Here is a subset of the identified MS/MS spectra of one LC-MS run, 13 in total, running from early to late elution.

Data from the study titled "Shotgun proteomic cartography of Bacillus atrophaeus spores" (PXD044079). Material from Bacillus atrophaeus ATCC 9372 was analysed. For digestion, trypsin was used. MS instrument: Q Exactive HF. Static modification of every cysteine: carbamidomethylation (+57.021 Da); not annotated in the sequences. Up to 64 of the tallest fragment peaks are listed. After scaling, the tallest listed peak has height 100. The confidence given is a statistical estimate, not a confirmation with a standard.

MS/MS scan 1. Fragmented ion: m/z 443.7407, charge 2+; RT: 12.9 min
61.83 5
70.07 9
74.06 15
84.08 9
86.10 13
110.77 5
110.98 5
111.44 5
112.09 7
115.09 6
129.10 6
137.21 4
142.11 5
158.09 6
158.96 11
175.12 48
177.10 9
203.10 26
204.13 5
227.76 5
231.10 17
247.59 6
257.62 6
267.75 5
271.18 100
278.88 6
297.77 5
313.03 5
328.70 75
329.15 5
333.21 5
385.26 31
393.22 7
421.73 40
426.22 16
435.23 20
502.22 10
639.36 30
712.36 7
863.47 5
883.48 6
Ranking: {"TEDRPLR": "99%"}
Mass error: +0.0 ppm
Peak annotations:
70.07 P immonium
74.06 a1
86.10 L/I immonium
112.09 R-NH3 immonium
158.09 y1-NH3
175.12 y1
203.10 a2
231.10 b2
271.18 y4^2+
328.70 y5^2+
385.26 y3
393.22 y6^2+
502.22 b4
639.36 y5-NH3
712.36 b6

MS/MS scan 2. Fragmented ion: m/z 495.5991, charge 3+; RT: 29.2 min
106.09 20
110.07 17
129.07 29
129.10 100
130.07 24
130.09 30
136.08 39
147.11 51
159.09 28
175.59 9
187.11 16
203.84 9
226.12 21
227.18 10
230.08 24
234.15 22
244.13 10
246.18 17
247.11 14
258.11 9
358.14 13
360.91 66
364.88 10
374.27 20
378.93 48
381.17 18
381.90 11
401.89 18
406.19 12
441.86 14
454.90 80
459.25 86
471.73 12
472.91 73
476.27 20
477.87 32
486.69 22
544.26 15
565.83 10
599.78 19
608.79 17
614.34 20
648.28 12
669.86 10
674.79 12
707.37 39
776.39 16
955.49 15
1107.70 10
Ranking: {"AGEYLHNKIPQSK": "99%"}
Mass error: -1.9 ppm
Peak annotations:
110.07 H immonium
129.07 b2
129.10 y1-H2O
130.09 y1-NH3
136.08 Y immonium
147.11 y1
234.15 y2
258.11 b3
459.25 y4
476.27 y8^2+
614.34 y10^2+
669.86 b12^2+
707.37 y12^2+

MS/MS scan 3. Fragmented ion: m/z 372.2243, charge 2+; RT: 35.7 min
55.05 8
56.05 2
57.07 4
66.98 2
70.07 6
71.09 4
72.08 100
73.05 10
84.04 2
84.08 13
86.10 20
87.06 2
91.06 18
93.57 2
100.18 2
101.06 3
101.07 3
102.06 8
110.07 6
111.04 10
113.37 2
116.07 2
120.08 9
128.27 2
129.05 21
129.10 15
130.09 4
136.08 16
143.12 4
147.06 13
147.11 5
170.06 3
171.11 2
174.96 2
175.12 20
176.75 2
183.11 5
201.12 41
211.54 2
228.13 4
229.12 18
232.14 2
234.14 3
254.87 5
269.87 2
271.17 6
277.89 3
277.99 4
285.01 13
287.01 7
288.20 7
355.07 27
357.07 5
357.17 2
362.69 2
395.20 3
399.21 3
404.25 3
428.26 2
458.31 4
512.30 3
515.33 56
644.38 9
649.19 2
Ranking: {"VEGGIIR": "98%"}
Mass error: +0.4 ppm
Peak annotations:
72.08 V immonium
84.04 E-H2O immonium
86.10 L/I immonium
102.06 E immonium
143.12 int(GI-CO)
171.11 int(GI)
175.12 y1
201.12 a2
228.13 int(GGI)
229.12 b2
271.17 y2-NH3
288.20 y2
458.31 y4
515.33 y5
644.38 y6

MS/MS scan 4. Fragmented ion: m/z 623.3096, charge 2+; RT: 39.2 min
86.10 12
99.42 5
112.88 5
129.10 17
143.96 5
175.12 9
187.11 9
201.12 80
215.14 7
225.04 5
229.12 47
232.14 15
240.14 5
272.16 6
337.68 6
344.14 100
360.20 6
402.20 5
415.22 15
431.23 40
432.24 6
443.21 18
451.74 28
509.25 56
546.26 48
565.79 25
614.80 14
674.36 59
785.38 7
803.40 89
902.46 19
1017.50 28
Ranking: {"DLDVEKDAQGR": "99%"}
Mass error: +4.0 ppm
Peak annotations:
86.10 L/I immonium
175.12 y1
201.12 a2
229.12 b2
232.14 y2
337.68 y6^2+
344.14 b3
360.20 y3
402.20 y7^2+
415.22 a4
431.23 y4
443.21 b4
451.74 y8^2+
509.25 y9^2+
546.26 y5
565.79 y10^2+
614.80 precursor-NH3^2+
674.36 y6
785.38 y7-H2O
803.40 y7
902.46 y8
1017.50 y9

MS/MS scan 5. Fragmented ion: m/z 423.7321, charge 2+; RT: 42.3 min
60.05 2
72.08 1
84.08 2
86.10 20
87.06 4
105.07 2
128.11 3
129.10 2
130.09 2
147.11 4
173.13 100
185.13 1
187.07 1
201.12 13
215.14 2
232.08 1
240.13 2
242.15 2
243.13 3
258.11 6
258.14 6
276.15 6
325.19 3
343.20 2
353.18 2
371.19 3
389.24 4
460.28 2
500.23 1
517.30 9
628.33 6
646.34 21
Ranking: {"SIEGALEK": "99%"}
Mass error: +0.2 ppm
Peak annotations:
60.05 a1
84.08 K-NH3 immonium
86.10 L/I immonium
129.10 y1-H2O
130.09 y1-NH3
147.11 y1
173.13 a2
185.13 int(AL)
187.07 int(EG)
201.12 b2
215.14 int(IE-CO)
242.15 int(GAL)
243.13 int(IE)
258.11 int(EGA)
258.14 y2-H2O
276.15 y2
371.19 int(IEGA)
389.24 y3
460.28 y4
517.30 y5
628.33 y6-H2O
646.34 y6

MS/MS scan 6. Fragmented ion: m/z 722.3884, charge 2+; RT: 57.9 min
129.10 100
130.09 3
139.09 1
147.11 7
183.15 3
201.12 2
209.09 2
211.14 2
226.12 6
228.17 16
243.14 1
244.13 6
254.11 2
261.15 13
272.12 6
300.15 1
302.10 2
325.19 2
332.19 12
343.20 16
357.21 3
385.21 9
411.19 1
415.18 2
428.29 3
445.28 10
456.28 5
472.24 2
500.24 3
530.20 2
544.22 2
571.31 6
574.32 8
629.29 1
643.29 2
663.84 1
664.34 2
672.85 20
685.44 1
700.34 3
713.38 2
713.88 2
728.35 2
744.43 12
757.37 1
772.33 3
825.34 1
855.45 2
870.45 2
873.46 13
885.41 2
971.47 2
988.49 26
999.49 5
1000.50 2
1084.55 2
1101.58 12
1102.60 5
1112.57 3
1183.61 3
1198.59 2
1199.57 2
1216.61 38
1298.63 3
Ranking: {"VKDIDEGIELANK": "99%"}
Mass error: +0.4 ppm
Peak annotations:
129.10 y1-H2O
130.09 y1-NH3
147.11 y1
211.14 b2-NH3
228.17 b2
243.14 y2-H2O
244.13 y2-NH3
261.15 y2
300.15 int(EGI)
302.10 int(DEG)
325.19 b3-H2O
332.19 y3
343.20 b3
357.21 int(KDI)
415.18 int(IDEG)
428.29 a4
445.28 y4
456.28 b4
472.24 int(KDID)
571.31 b5
574.32 y5
664.34 y12-NH3^2+
672.85 y12^2+
700.34 b6
713.38 precursor-H2O^2+
713.88 precursor-NH3^2+
744.43 y7
757.37 b7
870.45 b8
873.46 y8
971.47 y9-NH3
988.49 y9
999.49 b9
1084.55 y10-NH3
1101.58 y10
1112.57 b10
1183.61 b11
1198.59 y11-H2O
1199.57 y11-NH3
1216.61 y11

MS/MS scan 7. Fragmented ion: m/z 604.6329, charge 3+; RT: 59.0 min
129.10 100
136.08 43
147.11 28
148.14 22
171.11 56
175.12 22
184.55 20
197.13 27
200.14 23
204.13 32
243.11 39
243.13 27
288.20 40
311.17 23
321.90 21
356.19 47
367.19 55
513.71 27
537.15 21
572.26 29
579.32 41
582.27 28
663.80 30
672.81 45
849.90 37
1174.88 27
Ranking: {"LGANIEATDDGM(+15.99)KIYGK": "90%"}
Mass error: -0.1 ppm
Peak annotations:
129.10 y1-H2O
136.08 Y immonium
147.11 y1
171.11 b2
204.13 y2
243.11 int(GAN)
356.19 b4
367.19 y3
572.26 y10^2+
663.80 y12-NH3^2+
849.90 y16^2+

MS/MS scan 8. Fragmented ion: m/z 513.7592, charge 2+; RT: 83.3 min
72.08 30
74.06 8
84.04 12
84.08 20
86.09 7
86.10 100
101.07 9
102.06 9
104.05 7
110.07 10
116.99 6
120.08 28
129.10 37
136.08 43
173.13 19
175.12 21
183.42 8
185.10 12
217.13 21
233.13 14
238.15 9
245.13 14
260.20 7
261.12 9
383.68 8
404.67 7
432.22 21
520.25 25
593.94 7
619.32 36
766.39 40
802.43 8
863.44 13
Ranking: {"YPFVMVDR": "99%"}
Mass error: +3.3 ppm
Peak annotations:
72.08 V immonium
104.05 M immonium
120.08 F immonium
136.08 Y immonium
175.12 y1
217.13 int(PF-CO)
233.13 a2
245.13 int(PF)
261.12 b2
432.22 y7^2+
520.25 y4
619.32 y5
766.39 y6
863.44 y7

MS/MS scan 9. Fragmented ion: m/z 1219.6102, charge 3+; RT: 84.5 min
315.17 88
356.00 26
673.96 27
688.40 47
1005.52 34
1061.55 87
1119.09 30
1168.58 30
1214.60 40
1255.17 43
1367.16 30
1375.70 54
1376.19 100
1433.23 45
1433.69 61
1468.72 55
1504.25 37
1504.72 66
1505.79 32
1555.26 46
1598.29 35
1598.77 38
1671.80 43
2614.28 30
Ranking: {"SQVFSTAADNQTAVDIHVLQGERPMSADNKTLGR": "90%"}
Mass error: +2.0 ppm
Peak annotations:
315.17 b3
688.40 y6
1061.55 y19^2+
1119.09 y20^2+
1367.16 y25-NH3^2+
1375.70 y25^2+
1376.19 y25^2+ M+1
1433.23 y26^2+
1468.72 y27^2+
1504.25 y28^2+
1598.29 y30^2+
1671.80 y31^2+

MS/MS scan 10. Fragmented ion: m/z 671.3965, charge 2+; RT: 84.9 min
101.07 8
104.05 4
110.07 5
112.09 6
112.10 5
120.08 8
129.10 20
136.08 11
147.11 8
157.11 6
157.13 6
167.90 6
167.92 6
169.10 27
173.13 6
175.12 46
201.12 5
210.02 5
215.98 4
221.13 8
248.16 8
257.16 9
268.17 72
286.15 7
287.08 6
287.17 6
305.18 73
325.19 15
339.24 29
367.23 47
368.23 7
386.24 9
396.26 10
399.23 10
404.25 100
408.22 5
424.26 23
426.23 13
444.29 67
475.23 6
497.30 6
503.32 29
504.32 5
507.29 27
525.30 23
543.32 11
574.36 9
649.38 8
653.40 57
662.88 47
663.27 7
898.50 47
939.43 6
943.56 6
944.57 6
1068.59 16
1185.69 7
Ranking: {"RLELGITDGLVR": "90%"}
Mass error: +0.6 ppm
Peak annotations:
112.09 R-NH3 immonium
157.11 y1-H2O
175.12 y1
257.16 y2-NH3
399.23 b3
444.29 y4
662.88 precursor-NH3^2+
898.50 b8
943.56 y9
1068.59 b10
1185.69 y11

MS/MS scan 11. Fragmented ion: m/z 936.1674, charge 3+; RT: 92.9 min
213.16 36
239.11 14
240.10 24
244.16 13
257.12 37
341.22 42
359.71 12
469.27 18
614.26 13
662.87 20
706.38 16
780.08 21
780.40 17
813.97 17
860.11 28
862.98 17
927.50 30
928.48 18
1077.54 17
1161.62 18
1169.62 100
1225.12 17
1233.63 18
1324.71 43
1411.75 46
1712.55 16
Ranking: {"VLQQPNCLEVTISPNGNKIVVQAER": "90%"}
Mass error: -0.1 ppm
Peak annotations:
213.16 b2
257.12 int(QQ)
341.22 b3
469.27 b4
662.87 y12^2+
706.38 y13^2+
862.98 y16^2+
927.50 y17^2+
1169.62 y21^2+
1225.12 y22-NH3^2+
1233.63 y22^2+
1324.71 y12
1411.75 y13

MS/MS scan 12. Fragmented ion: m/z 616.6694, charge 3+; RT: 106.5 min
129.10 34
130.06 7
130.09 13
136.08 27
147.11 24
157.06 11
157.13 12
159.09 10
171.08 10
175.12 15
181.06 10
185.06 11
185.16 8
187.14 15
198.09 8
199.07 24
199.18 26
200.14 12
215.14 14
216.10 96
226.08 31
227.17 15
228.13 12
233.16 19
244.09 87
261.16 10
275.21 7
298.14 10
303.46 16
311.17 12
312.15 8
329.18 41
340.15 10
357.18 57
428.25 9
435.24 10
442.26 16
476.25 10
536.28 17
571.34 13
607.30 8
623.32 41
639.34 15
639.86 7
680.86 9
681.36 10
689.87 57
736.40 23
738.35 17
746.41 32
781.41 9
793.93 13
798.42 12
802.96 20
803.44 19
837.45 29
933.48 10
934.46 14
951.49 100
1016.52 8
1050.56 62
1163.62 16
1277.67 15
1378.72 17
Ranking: {"NELITNLVNTLSTCKK": "99%"}
Mass error: +2.2 ppm
Peak annotations:
129.10 y1-H2O
130.09 y1-NH3
147.11 y1
187.14 int(IT-CO)
199.18 int(LI-CO)
200.14 int(NL-CO)
215.14 int(IT)
216.10 a2
226.08 b2-H2O
227.17 int(LI)
228.13 int(NL)
244.09 b2
275.21 y2
329.18 a3
340.15 b3-NH3
357.18 b3
428.25 int(TNLV)
435.24 y3
442.26 int(LITN)
476.25 y8^2+
536.28 y4
623.32 y5
639.34 y11^2+
680.86 y12-H2O^2+
681.36 y12-NH3^2+
689.87 y12^2+
736.40 y6
746.41 y13^2+
781.41 b7-NH3
798.42 b7
802.96 y14^2+
837.45 y7
933.48 y8-H2O
934.46 y8-NH3
951.49 y8
1050.56 y9
1163.62 y10
1277.67 y11
1378.72 y12

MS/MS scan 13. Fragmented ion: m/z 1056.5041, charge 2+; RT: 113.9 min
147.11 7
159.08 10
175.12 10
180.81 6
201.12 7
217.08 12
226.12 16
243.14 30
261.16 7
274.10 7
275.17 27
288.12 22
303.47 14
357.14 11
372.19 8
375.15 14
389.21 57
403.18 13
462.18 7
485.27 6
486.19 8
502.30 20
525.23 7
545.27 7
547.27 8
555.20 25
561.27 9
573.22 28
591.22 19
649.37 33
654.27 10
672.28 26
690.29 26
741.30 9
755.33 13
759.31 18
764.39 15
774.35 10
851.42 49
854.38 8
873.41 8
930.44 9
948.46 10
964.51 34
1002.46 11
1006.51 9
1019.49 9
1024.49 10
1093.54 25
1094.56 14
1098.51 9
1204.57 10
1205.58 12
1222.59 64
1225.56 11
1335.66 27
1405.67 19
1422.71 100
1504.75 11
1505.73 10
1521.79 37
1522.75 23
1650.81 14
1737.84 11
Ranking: {"TGESSEVSIEELSDFINKQ": "99%"}
Mass error: +1.4 ppm
Peak annotations:
159.08 b2
201.12 int(SI)
217.08 int(ES)
243.14 int(NK)
261.16 int(FI)
274.10 int(GES)
275.17 y2
288.12 b3
357.14 b4-H2O
372.19 y3-NH3
375.15 b4
389.21 y3
403.18 int(SSEV)
462.18 b5
485.27 y4-NH3
502.30 y4
573.22 b6-H2O
591.22 b6
649.37 y5
672.28 b7-H2O
690.29 b7
759.31 b8-H2O
764.39 y6
851.42 y7
964.51 y8
1093.54 y9
1204.57 y10-H2O
1205.58 y10-NH3
1222.59 y10
1335.66 y11
1405.67 y12-NH3
1422.71 y12
1504.75 y13-NH3
1521.79 y13
1650.81 y14
1737.84 y15